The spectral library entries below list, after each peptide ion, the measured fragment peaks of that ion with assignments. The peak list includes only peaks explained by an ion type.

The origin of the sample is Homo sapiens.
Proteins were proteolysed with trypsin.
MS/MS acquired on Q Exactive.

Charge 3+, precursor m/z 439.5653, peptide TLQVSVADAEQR
MZ=618.284 rel_int=100 annotation=y_5
MZ=503.258 rel_int=87 annotation=y_4
MZ=689.321 rel_int=67 annotation=y_6
MZ=303.178 rel_int=63 annotation=y_2
MZ=432.220 rel_int=43 annotation=y_3
MZ=343.198 rel_int=38 annotation=b_3
MZ=101.071 rel_int=38 annotation=imm(Q)
MZ=175.119 rel_int=30 annotation=y_1
MZ=511.287 rel_int=21 annotation=b_5-H2O
MZ=286.151 rel_int=18 annotation=y_2-NH3
MZ=442.265 rel_int=14 annotation=b_4
MZ=875.422 rel_int=13 annotation=y_8
MZ=529.299 rel_int=11 annotation=b_5
MZ=671.310 rel_int=11 annotation=y_6-H2O
MZ=610.357 rel_int=9 annotation=b_6-H2O
MZ=158.091 rel_int=9 annotation=y_1-NH3
MZ=788.388 rel_int=9 annotation=y_7
MZ=102.054 rel_int=8 annotation=imm(E)
MZ=486.228 rel_int=5 annotation=y_4-NH3
MZ=325.185 rel_int=4 annotation=b_3-H2O
How sure: 99%

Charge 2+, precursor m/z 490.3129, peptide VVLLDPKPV
MZ=171.147 rel_int=100 annotation=a_2
MZ=215.139 rel_int=80 annotation=y_2
MZ=440.286 rel_int=52 annotation=y_4
MZ=781.483 rel_int=22 annotation=y_7
MZ=555.315 rel_int=11 annotation=y_5
MZ=668.402 rel_int=8 annotation=y_6
MZ=343.231 rel_int=6 annotation=y_3
MZ=197.129 rel_int=5 annotation=y_2-H2O
MZ=880.554 rel_int=4 annotation=y_8
MZ=326.203 rel_int=2 annotation=y_3-NH3
How sure: 99%

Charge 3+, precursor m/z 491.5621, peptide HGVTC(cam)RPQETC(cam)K
MZ=110.072 rel_int=100 annotation=imm(H)
MZ=668.310 rel_int=45 annotation=y_11^2
MZ=129.102 rel_int=29 annotation=y_1-H2O
MZ=195.088 rel_int=24 annotation=b_2
MZ=533.248 rel_int=16 annotation=b_9^2
MZ=130.084 rel_int=14 annotation=y_1-NH3
MZ=147.111 rel_int=13 annotation=y_1
MZ=583.772 rel_int=13 annotation=b_10^2
MZ=133.043 rel_int=12 annotation=imm(C(cam))
MZ=590.265 rel_int=12 annotation=y_9^2
MZ=639.798 rel_int=11 annotation=y_10^2
MZ=307.143 rel_int=11 annotation=y_2
MZ=468.725 rel_int=8 annotation=b_8^2
MZ=762.344 rel_int=8 annotation=y_6
MZ=294.156 rel_int=7 annotation=b_3
MZ=485.559 rel_int=7 annotation=precursor-H2O^3
MZ=167.092 rel_int=6 annotation=a_2
MZ=408.191 rel_int=6 annotation=y_3
MZ=356.170 rel_int=6 annotation=b_6^2
MZ=276.145 rel_int=6 annotation=b_3-H2O
MZ=663.786 rel_int=5 annotation=b_11^2
MZ=659.303 rel_int=5 annotation=y_11-H2O^2
MZ=1161.512 rel_int=5 annotation=y_9-H2O
MZ=226.117 rel_int=4 annotation=int PQ
MZ=1179.522 rel_int=4 annotation=y_9
MZ=900.432 rel_int=4 annotation=y_7-H2O
MZ=157.098 rel_int=3 annotation=int GV
MZ=262.087 rel_int=3 annotation=int TC(cam)
MZ=377.190 rel_int=3 annotation=b_4-H2O
MZ=744.336 rel_int=2 annotation=y_6-H2O
MZ=694.307 rel_int=2 annotation=b_6-NH3
MZ=290.115 rel_int=2 annotation=y_2-NH3
MZ=381.677 rel_int=2 annotation=y_6^2
MZ=537.231 rel_int=2 annotation=y_4
MZ=539.742 rel_int=2 annotation=y_8^2
MZ=395.204 rel_int=2 annotation=b_4
MZ=581.257 rel_int=2 annotation=y_9-H2O^2
MZ=1078.476 rel_int=2 annotation=y_8
How sure: 99%